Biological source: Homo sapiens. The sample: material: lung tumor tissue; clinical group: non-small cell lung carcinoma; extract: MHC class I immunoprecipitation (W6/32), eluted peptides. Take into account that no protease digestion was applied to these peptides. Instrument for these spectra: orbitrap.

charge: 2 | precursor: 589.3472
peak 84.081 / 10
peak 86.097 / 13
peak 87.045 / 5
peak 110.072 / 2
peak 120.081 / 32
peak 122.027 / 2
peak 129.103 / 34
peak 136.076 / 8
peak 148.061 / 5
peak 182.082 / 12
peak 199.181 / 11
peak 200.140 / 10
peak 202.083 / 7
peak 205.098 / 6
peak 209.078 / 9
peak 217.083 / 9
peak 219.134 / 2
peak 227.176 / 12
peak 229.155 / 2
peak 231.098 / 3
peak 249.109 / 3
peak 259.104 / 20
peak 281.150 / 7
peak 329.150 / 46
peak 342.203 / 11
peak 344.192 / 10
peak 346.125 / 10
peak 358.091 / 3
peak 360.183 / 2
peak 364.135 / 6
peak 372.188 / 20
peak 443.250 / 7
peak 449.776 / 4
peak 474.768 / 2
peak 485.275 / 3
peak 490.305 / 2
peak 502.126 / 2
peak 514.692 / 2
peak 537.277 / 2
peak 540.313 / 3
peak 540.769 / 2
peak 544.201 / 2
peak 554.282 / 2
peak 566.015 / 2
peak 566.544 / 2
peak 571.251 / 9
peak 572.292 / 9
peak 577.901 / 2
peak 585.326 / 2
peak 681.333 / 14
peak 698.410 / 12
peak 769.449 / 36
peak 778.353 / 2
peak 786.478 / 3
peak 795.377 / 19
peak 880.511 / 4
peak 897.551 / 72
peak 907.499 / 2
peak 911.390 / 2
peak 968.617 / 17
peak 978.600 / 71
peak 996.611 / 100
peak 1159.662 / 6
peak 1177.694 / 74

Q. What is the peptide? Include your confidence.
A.
1. KRYHIAKVY - 0.99

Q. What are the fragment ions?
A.
- immonium K-NH3, 84.081
- immonium L/I, 86.097
- immonium H, 110.072
- immonium Y, 136.076
- y1, 182.082
- internal AK, 200.140
- y2, 281.150
- b4, 585.326
- b5, 698.410
- b6, 769.449
- b7-NH3, 880.511
- b7, 897.551
- a8, 968.617
- b8-H2O, 978.600
- b8, 996.611

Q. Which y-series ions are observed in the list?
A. y1 and y2.